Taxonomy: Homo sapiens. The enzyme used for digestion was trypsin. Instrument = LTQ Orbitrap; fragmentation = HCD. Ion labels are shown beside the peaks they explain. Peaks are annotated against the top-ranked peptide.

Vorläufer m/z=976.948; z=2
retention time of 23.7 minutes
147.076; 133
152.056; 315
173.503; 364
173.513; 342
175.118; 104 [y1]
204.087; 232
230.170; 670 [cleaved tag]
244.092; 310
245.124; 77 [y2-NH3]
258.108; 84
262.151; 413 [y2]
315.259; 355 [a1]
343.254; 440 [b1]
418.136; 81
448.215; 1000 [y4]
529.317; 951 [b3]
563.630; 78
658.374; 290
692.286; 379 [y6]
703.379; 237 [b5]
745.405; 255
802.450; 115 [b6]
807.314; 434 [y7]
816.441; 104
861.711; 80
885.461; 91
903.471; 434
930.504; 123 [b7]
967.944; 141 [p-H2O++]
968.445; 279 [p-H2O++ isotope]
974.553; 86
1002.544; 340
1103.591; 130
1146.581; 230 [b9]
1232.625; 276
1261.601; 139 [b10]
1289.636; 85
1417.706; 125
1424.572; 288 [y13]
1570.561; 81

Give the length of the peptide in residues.
16 residues long.

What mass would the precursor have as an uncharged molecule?
1951.881 Da, the result of (m/z minus 1.00728) times 2.

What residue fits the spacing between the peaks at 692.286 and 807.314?
The peaks are 115.028 apart, matching aspartate (D) with residue mass 115.027.

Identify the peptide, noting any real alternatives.
(+229.16)-IADSSVQTDDEDGESR
Conf.: 0.99

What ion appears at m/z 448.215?
m/z 448.215 is y4: the last 4 residues (GESR), charge 1+.

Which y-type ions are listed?
y1, y2, y4, y6, y7 and y13.